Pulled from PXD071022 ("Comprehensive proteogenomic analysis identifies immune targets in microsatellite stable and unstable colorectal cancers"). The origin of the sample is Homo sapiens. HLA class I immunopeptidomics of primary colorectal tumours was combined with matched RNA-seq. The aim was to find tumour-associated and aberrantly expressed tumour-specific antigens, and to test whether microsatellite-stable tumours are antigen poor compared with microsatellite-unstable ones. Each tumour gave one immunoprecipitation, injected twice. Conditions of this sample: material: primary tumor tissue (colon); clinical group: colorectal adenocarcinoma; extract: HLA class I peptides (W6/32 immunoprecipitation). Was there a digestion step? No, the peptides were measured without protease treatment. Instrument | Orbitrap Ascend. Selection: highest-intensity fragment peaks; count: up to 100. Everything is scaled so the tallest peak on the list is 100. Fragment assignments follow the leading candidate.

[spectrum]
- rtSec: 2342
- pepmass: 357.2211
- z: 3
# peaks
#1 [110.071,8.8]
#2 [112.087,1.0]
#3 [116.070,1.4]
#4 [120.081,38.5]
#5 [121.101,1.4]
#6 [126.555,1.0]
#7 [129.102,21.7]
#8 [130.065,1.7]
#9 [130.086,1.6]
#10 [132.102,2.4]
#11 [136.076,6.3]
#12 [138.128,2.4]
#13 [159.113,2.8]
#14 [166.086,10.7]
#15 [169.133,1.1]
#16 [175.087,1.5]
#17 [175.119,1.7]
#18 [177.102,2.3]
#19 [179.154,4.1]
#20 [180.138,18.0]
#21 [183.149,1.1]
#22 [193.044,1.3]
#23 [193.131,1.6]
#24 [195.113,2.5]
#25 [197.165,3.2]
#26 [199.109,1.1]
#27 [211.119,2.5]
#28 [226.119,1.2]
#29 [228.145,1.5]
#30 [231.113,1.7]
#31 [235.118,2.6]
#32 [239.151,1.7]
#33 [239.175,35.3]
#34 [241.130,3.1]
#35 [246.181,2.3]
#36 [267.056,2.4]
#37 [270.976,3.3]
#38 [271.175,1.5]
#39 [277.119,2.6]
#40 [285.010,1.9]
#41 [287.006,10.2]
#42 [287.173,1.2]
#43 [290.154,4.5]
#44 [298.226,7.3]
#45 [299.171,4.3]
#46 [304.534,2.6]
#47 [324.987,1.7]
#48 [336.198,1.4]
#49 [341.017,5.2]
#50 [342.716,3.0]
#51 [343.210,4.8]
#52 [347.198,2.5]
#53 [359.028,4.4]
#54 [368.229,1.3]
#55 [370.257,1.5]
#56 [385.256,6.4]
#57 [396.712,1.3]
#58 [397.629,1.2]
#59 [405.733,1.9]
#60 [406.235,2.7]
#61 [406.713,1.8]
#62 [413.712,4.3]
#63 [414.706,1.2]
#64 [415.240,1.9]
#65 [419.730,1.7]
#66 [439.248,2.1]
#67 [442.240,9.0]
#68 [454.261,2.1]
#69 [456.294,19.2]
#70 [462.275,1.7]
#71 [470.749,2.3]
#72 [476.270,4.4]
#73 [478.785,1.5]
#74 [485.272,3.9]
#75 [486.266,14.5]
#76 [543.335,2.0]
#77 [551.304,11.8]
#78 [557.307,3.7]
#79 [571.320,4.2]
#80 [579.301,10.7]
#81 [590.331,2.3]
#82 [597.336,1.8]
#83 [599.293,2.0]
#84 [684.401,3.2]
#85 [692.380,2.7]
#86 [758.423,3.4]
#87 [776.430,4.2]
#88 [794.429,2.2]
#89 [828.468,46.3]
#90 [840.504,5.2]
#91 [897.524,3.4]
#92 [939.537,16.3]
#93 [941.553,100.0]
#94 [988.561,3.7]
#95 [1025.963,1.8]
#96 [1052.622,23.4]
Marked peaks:
y_1: 132.102
y_3: 385.256
y_3 2+: 193.131
y_4: 456.294
y_5: 571.320
y_6: 684.401
y_7: 840.504
y_8: 941.553
y_2-NH3: 271.175
y_3-NH3: 368.229
y_8-H2O 2+: 462.275
b_5-NH3: 597.336
b_5-NH3 2+: 299.171
int TRLD: 486.266
Imm-R-NH3: 112.087
Proposed peptide: KTRLDAPRL
How sure: 99%
Other candidates: none
Calculated mass: 1068.6404 Da
Mass error: +1.0 ppm
Intensity explained: 28%
Backbone bonds with an ion: 7 of 8
Protein: RNA demethylase ALKBH5 (ALKBH5, Q6P6C2)
Protein's organism: Homo sapiens
Neutral mass: 1068.641 Da
Residues the ladder does not order: P7-R8